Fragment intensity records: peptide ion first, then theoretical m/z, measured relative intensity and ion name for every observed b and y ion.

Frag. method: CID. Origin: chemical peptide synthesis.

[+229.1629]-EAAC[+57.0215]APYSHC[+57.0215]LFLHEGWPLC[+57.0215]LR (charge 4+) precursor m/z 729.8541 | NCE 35
288.203,1 = y2
329.689,6 = y5^2
359.213,5 = b1
422.729,2 = y6^2
427.557,2 = y10^3
430.250,5 = b2
448.234,6 = y3
451.239,2 = y7^2
476.580,3 = y11^3
501.287,12 = b3
514.275,2 = y12^3
515.761,4 = y8^2
561.318,8 = y4
567.618,4 = y13^3
584.290,19 = y9^2
608.785,7 = b9^2
613.305,10 = y14^3
629.634,35 = b14^3
642.315,15 = y15^3
658.370,100 = y5
661.318,37 = b4
672.648,60 = b15^3
688.800,20 = b10^2
691.656,83 = b16^3
696.670,10 = y16^3
714.366,28 = y11^2
732.355,10 = b5
745.342,38 = b11^2
752.700,5 = y18^3
753.682,34 = b17^3
770.908,9 = y12^2
786.033,13 = b18^3
818.876,62 = b12^2
823.728,3 = b19^3
829.408,6 = b6
844.450,17 = y6
850.924,11 = y13^2
853.401,7 = y21^3
875.418,65 = b13^2
877.071,25 = b20^3
901.471,46 = y7
914.766,7 = b21^3
919.453,20 = y14^2
943.948,7 = b14^2
962.969,23 = y15^2
992.471,8 = b7
1008.469,6 = b15^2
1030.514,28 = y8
1036.980,8 = b16^2
1044.501,14 = y16^2
1079.503,5 = b8
1093.027,31 = y17^2
1128.546,3 = y18^2
1130.019,4 = b17^2
1167.573,4 = y9
1178.546,1 = b18^2
1216.562,2 = b9
1235.088,1 = b19^2
1280.657,2 = y10

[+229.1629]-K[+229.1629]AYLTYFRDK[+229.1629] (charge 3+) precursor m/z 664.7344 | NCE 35
294.218,4 = b1^2
324.206,2 = y3^2
329.736,5 = b2^2
376.276,50 = y1
397.740,13 = y4^2
411.268,16 = b3^2
467.810,19 = b4^2
479.271,6 = y5^2
491.303,17 = y2
518.334,27 = b5^2
529.795,5 = y6^2
586.337,16 = y7^2
587.428,14 = b1
599.865,27 = b6^2
647.404,8 = y3
658.465,10 = b2
673.400,13 = b7^2
703.388,17 = y9^2
751.450,33 = b8^2
794.472,7 = y4
808.964,100 = b9^2
821.529,8 = b3
934.613,8 = b4
957.536,2 = y5
1035.660,6 = b5
1058.583,3 = y6
1171.667,5 = y7
1198.724,2 = b6
1334.731,3 = y8
1345.792,2 = b7
1405.768,3 = y9

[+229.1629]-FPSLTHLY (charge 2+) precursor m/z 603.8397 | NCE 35
295.165,3 = y2
377.239,3 = b1
432.224,5 = y3
456.761,100 = b6^2
513.303,68 = b7^2
533.272,2 = y4
561.323,2 = b3
674.407,6 = b4
775.455,26 = b5
830.441,3 = y7
912.514,9 = b6

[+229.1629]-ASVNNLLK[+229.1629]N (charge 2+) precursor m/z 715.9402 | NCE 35
301.207,10 = b1
358.747,1 = y4^2
388.239,8 = b2
415.768,1 = y5^2
472.790,2 = y6^2
487.308,7 = b3
490.319,12 = y2
522.324,2 = y7^2
565.840,1 = y8^2
601.351,10 = b4
603.403,13 = y3
649.913,100 = b8^2
828.478,13 = b6
830.530,6 = y5
941.562,12 = b7
944.573,11 = y6
1043.641,4 = y7
1130.673,10 = y8

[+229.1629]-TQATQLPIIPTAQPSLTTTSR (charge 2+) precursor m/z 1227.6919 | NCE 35
459.276,7 = b2
530.314,9 = b3
565.294,3 = y5
630.333,2 = y12^2
631.361,13 = b4
678.378,1 = y6
743.417,1 = y14^2
759.420,58 = b5
765.410,1 = y7
862.463,23 = y8
872.504,84 = b6
969.557,4 = b7
990.521,7 = y9
1061.559,4 = y10
1062.587,1 = y20^2
1082.641,28 = b8
1162.606,3 = y11
1195.725,57 = b9
1259.659,98 = y12
1372.743,17 = y13
1464.862,2 = b12
1485.827,3 = y14
1582.880,100 = y15
1592.921,7 = b13
1695.964,14 = y16
1824.023,4 = y17
1925.070,4 = y18
1996.107,3 = y19

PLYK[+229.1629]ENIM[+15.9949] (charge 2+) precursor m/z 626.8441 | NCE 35
211.144,3 = b2
279.137,7 = y2
366.236,6 = b4^2
374.207,3 = b3
393.180,3 = y3
430.758,14 = b5^2
440.244,3 = y5^2
487.779,34 = b6^2
522.223,23 = y4
544.321,100 = b7^2
578.318,6 = y7^2
731.465,15 = b4
860.508,18 = b5
879.481,7 = y5
974.551,14 = b6
1042.544,10 = y6
1087.635,12 = b7

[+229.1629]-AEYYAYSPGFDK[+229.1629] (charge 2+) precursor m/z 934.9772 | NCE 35
301.207,6 = b1
376.276,48 = y1
430.250,26 = b2
491.303,6 = y2
593.313,30 = b3
638.371,6 = y3
638.824,2 = y9^2
695.393,10 = y4
756.377,49 = b4
792.445,100 = y5
827.414,59 = b5
879.477,58 = y6
990.477,54 = b6
1042.541,34 = y7
1077.509,59 = b7
1113.578,30 = y8
1174.562,1 = b8
1231.583,3 = b9
1276.641,19 = y9
1378.652,3 = b10
1439.704,14 = y10
1493.679,26 = b11
1568.747,4 = y11

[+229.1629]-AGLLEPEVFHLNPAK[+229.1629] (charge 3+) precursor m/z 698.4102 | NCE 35
272.686,2 = y3^2
301.207,2 = b1
358.229,1 = b2
376.276,16 = y1
447.313,6 = y2
454.779,13 = y6^2
471.313,4 = b3
528.314,7 = y7^2
544.366,100 = y3
577.848,10 = y8^2
584.397,7 = b4
642.369,6 = y9^2
658.409,82 = y4
661.869,72 = b10^2
690.896,10 = y10^2
713.440,34 = b5
718.411,59 = b11^2
755.417,2 = y11^2
771.493,37 = y5
775.432,72 = b12^2
811.959,6 = y12^2
823.959,2 = b13^2
859.477,4 = b14^2
868.501,2 = y13^2
897.012,3 = y14^2
908.552,8 = y6
939.535,17 = b7
1038.603,23 = b8
1055.620,4 = y7
1185.672,37 = b9
1322.731,1 = b10

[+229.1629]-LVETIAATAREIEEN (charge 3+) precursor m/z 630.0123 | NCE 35
262.103,3 = y2
391.146,7 = y3
504.230,1 = y4
516.751,3 = y9^2
552.270,3 = y10^2
571.365,2 = b3
608.812,33 = y11^2
672.413,2 = b4
692.904,3 = b11^2
723.857,2 = y13^2
749.446,100 = b12^2
773.391,1 = y14^2
785.497,2 = b5
789.374,3 = y6
813.967,60 = b13^2
860.411,2 = y7
878.488,44 = b14^2
961.458,1 = y8

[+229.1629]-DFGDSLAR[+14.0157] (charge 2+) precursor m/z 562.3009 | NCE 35
189.135,12 = y1
230.648,9 = y4^2
260.172,3 = y2
345.197,19 = b1
373.256,3 = y3
390.206,1 = y7^2
460.288,94 = y4
492.266,5 = b2
549.287,3 = b3
575.315,2 = y5
632.336,7 = y6
664.314,100 = b4
751.346,13 = b5
779.405,25 = y7
864.430,22 = b6
935.467,37 = b7

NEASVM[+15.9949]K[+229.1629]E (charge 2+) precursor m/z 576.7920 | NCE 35
244.093,29 = b2
315.130,29 = b3
376.215,7 = y4^2
402.162,17 = b4
419.731,5 = y5^2
455.249,37 = y6^2
501.230,12 = b5
503.265,56 = b7^2
505.318,47 = y2
519.771,12 = y7^2
648.266,10 = b6
652.354,100 = y3
751.422,37 = y4
838.454,56 = y5
909.491,44 = y6

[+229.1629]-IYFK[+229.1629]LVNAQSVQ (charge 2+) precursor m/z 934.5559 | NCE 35
343.254,5 = b1
506.318,9 = b2
608.367,1 = y9^2
611.902,9 = b6^2
646.315,5 = y6
653.386,7 = b3
668.923,11 = b7^2
681.901,1 = y10^2
704.442,23 = b8^2
745.384,5 = y7
763.432,4 = y11^2
768.471,67 = b9^2
811.987,84 = b10^2
858.468,1 = y8
861.521,100 = b11^2
1010.644,5 = b4
1123.728,11 = b5
1215.726,5 = y9
1222.796,27 = b6
1336.839,12 = b7
1362.794,7 = y10
1407.876,9 = b8
1525.858,11 = y11
1535.935,3 = b9
1722.035,1 = b11